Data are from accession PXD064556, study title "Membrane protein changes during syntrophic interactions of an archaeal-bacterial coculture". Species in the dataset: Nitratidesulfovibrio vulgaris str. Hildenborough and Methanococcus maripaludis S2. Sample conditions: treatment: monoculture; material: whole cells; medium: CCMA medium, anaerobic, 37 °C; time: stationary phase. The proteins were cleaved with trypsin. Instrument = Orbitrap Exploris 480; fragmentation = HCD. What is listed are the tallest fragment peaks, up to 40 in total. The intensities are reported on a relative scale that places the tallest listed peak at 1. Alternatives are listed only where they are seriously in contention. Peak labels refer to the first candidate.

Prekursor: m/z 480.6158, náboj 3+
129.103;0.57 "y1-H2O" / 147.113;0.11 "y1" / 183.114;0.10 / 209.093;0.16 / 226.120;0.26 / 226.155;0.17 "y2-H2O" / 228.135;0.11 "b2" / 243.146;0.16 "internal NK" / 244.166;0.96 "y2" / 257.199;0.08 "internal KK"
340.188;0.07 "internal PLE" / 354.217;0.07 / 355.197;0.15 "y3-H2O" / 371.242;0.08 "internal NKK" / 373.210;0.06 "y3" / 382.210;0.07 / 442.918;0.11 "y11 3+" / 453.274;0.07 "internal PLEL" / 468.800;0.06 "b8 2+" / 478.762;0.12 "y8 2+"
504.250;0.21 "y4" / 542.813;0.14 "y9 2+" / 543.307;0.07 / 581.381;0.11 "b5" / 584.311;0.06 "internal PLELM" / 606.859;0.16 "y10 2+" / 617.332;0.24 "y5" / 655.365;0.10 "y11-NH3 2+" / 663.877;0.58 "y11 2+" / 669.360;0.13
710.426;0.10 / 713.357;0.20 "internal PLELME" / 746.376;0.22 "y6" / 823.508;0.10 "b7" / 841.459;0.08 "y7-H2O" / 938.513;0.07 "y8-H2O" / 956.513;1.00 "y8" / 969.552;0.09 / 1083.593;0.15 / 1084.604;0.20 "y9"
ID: INKKPLELMEPK (0.99)
Elemental formula: C65H114N16O18S; Calculated monoisotopic mass: 1438.8218 Da; Precursor error: +2.6 ppm; Share of listed intensity explained: 84%; Cleavages seen: 11 of 11; Source protein: Small ribosomal subunit protein uS9 (rps9, Q6LXM5); Taxon: Methanococcus maripaludis; Measured neutral mass: 1438.826 Da; Residues whose order the peaks leave open: none